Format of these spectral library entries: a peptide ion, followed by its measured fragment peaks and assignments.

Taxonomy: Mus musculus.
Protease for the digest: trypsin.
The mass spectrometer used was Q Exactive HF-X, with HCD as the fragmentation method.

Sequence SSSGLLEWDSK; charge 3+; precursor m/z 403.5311
84.045   17 "imm(E-H2O)"
84.081   13 "imm(K-NH3)"
86.097   100 "imm(L/I)"
102.055   31 "imm(E)"
129.102   23 "y1-H2O"
130.065   14
147.113   15 "y1"
159.092   16 "imm(W)"
175.072   12 "b2"
215.139   10 "int(LE-CO)"
216.134   8 "y2-H2O"
234.145   52 "y2"
243.134   14 "int(LE)"
258.145   9 "int(SGL)"
298.118   8
301.114   21 "b4-H2O"
319.125   10 "b4"
349.172   20 "y3"
386.204   6
396.187   9
413.145   3
414.198   9 "b5-H2O"
432.209   10 "b5"
484.325   7
501.277   2
505.252   6
535.251   21 "y4"
586.369   3
614.358   4
646.282   12 "y5-H2O"
664.293   15 "y5"
691.330   2
777.379   3 "y6"
778.372   1
Certainty: secure